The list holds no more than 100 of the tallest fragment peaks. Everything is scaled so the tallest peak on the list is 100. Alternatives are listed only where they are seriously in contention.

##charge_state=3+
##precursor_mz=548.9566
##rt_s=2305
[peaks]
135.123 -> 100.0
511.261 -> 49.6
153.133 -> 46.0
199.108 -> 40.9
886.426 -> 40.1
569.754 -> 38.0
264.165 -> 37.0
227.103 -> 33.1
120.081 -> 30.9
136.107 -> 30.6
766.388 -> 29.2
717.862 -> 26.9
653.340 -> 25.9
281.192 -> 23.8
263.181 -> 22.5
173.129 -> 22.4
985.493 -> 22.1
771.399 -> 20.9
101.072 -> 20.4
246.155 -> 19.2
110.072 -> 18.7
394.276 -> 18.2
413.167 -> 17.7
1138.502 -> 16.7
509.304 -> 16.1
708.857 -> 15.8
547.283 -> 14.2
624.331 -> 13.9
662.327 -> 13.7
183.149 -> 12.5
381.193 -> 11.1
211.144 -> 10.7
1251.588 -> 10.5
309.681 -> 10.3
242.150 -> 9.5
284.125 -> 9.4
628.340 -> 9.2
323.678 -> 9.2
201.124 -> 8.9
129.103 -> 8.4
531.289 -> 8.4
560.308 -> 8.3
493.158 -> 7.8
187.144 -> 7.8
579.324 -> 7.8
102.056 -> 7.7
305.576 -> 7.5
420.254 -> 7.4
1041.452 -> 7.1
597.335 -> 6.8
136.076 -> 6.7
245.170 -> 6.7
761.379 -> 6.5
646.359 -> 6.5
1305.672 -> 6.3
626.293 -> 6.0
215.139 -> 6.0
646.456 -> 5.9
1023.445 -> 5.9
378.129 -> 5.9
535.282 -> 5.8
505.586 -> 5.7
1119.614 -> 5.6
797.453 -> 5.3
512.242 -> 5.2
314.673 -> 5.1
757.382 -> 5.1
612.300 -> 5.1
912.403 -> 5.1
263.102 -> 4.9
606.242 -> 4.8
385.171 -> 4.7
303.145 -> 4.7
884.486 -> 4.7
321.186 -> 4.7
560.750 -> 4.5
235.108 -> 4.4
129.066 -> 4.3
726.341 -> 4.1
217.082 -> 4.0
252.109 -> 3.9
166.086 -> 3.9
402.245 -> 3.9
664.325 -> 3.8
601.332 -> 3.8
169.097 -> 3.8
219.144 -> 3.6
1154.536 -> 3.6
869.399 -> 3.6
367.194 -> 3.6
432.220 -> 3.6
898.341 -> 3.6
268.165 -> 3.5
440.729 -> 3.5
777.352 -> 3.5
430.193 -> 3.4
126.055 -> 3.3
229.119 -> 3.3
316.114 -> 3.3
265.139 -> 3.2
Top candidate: IPEGEK[+6.0201]VDFDDIQK[+6.0201]
Match confidence: near certain
Calculated mass: 1643.8445 Da; Error: +2.1 ppm; Bonds covered: 12 of 13; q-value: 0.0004; Neutral mass: 1643.848 Da; Order not shown by the fragments: G4-E5
Peak labels:
101.07  imm Q
102.06  imm E
120.08  imm F
135.12  y1-H2O
136.11  y1-NH3
153.13  y1
183.15  a2
199.11  PE-CO internal
201.12  DI-CO internal
211.14  b2
227.10  PE internal
229.12  DI internal
235.11  DF-CO internal
242.15  IQ internal
263.10  DF internal
263.18  y2-H2O
264.17  y2-NH3
281.19  y2
284.13  PEG internal
316.11  EGE internal
321.19  GEK[+6.0201] internal
378.13  DFD internal
394.28  y3
413.17  PEGE internal
420.25  GEK[+6.0201]V internal
493.16  DFDD internal
509.30  y4
511.26  y13^3+
547.28  PEGEK[+6.0201] internal
560.31  y9^2+
624.33  y5
626.29  b11^2+
653.34  y11^2+
708.86  y12-H2O^2+
717.86  y12^2+
757.38  y13-H2O^2+
766.39  y13^2+
771.40  y6
869.40  y7-NH3
886.43  y7
985.49  y8
1119.61  y9
1251.59  b11
1305.67  y11

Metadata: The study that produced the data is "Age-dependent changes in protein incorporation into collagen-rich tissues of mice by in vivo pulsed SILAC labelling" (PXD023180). The sample originates from Mus musculus. Experimental condition: treatment: pulsed SILAC heavy lysine diet. Digestion enzyme: trypsin. MS2 fragmentation method: HCD.